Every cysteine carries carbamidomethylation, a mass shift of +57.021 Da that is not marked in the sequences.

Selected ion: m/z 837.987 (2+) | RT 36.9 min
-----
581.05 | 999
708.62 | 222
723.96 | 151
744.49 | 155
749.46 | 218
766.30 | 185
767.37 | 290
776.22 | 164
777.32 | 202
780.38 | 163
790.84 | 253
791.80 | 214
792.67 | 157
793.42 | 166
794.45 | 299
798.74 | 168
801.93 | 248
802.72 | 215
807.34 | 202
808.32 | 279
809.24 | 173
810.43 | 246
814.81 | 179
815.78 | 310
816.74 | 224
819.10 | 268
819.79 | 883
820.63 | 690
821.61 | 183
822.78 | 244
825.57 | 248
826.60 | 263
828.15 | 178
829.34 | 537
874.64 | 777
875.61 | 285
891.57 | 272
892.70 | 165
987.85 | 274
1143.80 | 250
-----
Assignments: 581.05 y11^2, 767.37 b8-17, 794.45 y7, 829.34 prec-18^2, 891.57 y8, 892.70 y8 M+1
Match: GLNTEGVLPGPLRVPR (confidence 90%)
PTMs: none
Theoretical neutral mass: 1673.9577 Da
Intensity explained: 22%
Backbone bonds with an ion: 3 of 15
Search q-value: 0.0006
Precursor neutral mass: 1673.959 Da
Order not fixed by the main ion series: G1-E5, G6-L8, G10-R16

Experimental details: Protease used: trypsin. Fragmentation was carried out by CID, with LTQ Orbitrap Elite as the instrument. Fragment masses are of low resolution, good to about 0.5 m/z.